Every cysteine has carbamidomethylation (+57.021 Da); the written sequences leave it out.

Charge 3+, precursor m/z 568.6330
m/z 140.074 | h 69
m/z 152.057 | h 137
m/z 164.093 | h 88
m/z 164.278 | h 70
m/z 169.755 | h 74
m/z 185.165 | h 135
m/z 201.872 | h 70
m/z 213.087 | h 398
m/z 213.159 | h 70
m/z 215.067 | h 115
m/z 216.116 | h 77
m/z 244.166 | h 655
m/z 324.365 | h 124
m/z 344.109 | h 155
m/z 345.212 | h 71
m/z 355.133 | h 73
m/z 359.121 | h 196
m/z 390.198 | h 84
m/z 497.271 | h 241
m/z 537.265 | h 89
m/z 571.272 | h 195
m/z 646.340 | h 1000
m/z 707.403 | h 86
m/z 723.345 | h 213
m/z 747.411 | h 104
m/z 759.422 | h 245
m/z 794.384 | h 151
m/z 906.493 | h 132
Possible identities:
  VIDNEVQFISDVTPK - very high
Mods: none; Calculated mass: 1702.8778 Da; Intensity explained: 53%; Bond coverage: 7 of 14; From protein: RRM domain-containing protein (nifk-1, Q22135); Protein positions: 188-202; Observed mass: 1702.877 Da
Interpreted peaks: [(244.166, "y2"), (345.212, "y3"), (646.340, "y6"), (759.422, "y7"), (906.493, "y8"), (213.159, "b2"), (571.272, "b5"), (185.165, "a2"), (359.121, "internal-DNE")]

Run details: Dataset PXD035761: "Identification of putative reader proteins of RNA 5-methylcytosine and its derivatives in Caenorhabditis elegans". This one is from Caenorhabditis elegans. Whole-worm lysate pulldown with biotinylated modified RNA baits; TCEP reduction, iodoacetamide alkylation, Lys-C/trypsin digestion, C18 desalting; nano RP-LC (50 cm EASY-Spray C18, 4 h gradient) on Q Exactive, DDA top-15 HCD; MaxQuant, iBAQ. Sample details: material: whole worm lysate, RNA bait pulldown; time: gravid adult; medium: NGM plates with E. coli HB101. Digested with trypsin. The experiment used Q Exactive as its mass spectrometer. Note that fragments of known charge are reported as if singly charged.